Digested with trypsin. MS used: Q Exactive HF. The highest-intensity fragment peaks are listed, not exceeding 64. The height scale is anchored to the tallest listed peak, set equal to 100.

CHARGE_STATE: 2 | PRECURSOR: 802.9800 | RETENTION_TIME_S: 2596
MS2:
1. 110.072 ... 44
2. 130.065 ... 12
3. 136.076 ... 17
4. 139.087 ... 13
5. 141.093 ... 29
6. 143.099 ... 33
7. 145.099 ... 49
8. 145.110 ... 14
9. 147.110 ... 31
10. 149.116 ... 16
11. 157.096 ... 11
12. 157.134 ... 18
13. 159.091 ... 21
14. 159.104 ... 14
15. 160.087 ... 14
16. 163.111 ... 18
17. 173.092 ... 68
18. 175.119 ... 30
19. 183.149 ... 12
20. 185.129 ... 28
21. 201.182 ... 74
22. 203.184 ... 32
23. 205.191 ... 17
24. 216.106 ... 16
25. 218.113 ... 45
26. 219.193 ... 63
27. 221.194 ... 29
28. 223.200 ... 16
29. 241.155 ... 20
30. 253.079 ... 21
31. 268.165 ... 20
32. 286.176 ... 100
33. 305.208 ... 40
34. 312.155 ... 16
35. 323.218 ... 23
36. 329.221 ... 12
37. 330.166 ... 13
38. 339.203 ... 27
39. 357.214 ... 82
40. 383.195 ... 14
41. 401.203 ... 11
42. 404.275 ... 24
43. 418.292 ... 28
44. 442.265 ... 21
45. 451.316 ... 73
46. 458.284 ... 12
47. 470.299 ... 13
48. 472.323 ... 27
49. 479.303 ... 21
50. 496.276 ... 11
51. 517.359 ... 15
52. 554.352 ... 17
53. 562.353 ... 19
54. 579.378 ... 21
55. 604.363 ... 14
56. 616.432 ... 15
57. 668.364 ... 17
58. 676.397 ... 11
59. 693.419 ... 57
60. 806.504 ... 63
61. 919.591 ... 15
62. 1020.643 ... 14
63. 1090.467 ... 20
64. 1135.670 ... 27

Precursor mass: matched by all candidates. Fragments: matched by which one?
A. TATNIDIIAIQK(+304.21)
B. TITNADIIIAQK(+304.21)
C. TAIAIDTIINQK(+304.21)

C, that is, TAIAIDTIINQK(+304.21). Totals of matched b and y ions: 3 for A, 2 for B and 11 for C.

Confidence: very high, 99%
Fragment assignments:
mz,ion
145.10,a_2
173.09,b_2
268.17,b_3-H2O
286.18,b_3
312.16,int(IDT-H2O)
329.22,a_4
330.17,int(IDT)
339.20,b_4-H2O
357.21,b_4
401.20,int(AIDT)
442.27,int(TIIN)
451.32,y_1
470.30,b_5
562.35,y_2-NH3
579.38,y_2
668.36,b_7-H2O
676.40,y_3-NH3
693.42,y_3
806.50,y_4
919.59,y_5
1020.64,y_6
1135.67,y_7